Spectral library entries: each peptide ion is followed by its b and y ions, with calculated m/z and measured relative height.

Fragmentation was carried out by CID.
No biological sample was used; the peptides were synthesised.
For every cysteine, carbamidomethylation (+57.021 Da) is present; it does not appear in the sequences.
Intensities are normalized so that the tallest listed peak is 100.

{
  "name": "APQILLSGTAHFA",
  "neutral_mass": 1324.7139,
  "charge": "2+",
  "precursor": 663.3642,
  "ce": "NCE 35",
  "mz_values": [618.840, 690.321, 603.289, 803.405, 636.408, 916.489, 523.324, 545.306, 627.846, 546.267, 410.240, 723.440, 1029.573, 780.461, 1089.605, 445.219, 579.319, 881.509, 297.156, 374.182, 952.546, 1157.631, 237.123, 515.290, 302.148, 458.748],
  "intensity_values": [100, 44, 40, 36, 34, 27, 21, 21, 21, 17, 12, 12, 11, 10, 8, 6, 5, 5, 4, 4, 4, 4, 2, 2, 1, 1],
  "ion": ["b12++", "y7", "y6", "y8", "b6", "y9", "b5", "b11++", "y12++", "y5", "b4", "b7", "y10", "b8", "b11", "y4", "y11++", "b9", "b3", "y3", "b10", "y11", "y2", "y10++", "y6++", "y9++"]
}

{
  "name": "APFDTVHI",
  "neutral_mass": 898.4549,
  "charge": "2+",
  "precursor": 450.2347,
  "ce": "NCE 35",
  "mz_values": [414.716, 731.372, 384.687, 366.190, 584.304, 469.277, 169.097, 269.161, 768.367, 316.166, 431.193, 631.309, 368.229, 828.425, 532.240],
  "intensity_values": [100, 42, 27, 17, 13, 11, 9, 7, 6, 5, 5, 4, 2, 2, 1],
  "ion": ["y7++", "y6", "b7++", "y6++", "y5", "y4", "b2", "y2", "b7", "b3", "b4", "b6", "y3", "y7", "b5"]
}

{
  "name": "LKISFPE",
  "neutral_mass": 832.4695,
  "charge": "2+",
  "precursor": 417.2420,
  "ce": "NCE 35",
  "mz_values": [245.113, 589.371, 592.298, 392.182, 242.186, 442.302, 343.715, 720.393, 686.424, 355.270, 148.060, 479.214],
  "intensity_values": [100, 69, 40, 35, 29, 23, 13, 8, 6, 5, 3, 3],
  "ion": ["y2", "b5", "y5", "y3", "b2", "b4", "b6++", "y6", "b6", "b3", "y1", "y4"]
}

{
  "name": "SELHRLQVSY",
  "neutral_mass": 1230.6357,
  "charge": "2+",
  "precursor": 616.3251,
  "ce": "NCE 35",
  "mz_values": [482.272, 525.788, 432.738, 508.288, 864.469, 765.425, 902.484, 736.410, 963.537, 451.746, 269.113, 623.326, 467.225, 368.182, 217.082, 496.240, 1015.568, 182.081, 312.167, 330.166, 572.809, 1050.569],
  "intensity_values": [100, 82, 63, 48, 33, 23, 18, 17, 17, 15, 14, 12, 10, 7, 5, 5, 5, 3, 2, 2, 2, 1],
  "ion": ["b8++", "b9++", "b7++", "y8++", "b7", "y6", "y7", "b6", "b8", "y7++", "y2", "b5", "b4", "y3", "b2", "y4", "y8", "y1", "b5++", "b3", "y9++", "b9"]
}

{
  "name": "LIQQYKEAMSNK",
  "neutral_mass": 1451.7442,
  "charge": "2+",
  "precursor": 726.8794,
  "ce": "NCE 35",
  "mz_values": [613.795, 970.466, 807.403, 550.265, 679.308, 1098.525, 670.337, 596.805, 1105.571, 1226.583, 348.188, 646.356, 479.228, 974.531, 903.493, 1192.603, 355.234, 483.293, 1306.646, 227.175, 261.156, 774.451, 487.769, 549.766, 653.827, 404.205, 485.737, 553.289],
  "intensity_values": [100, 69, 62, 50, 50, 50, 48, 33, 33, 31, 29, 27, 25, 25, 23, 19, 17, 12, 10, 8, 8, 6, 4, 4, 4, 2, 2, 2],
  "ion": ["y10++", "y8", "y7", "y5", "y6", "y9", "y11++", "b10++", "b9", "y10", "y3", "b5", "y4", "b8", "b7", "b10", "b3", "b4", "b11", "b2", "y2", "b6", "b8++", "y9++", "b11++", "y7++", "y8++", "b9++"]
}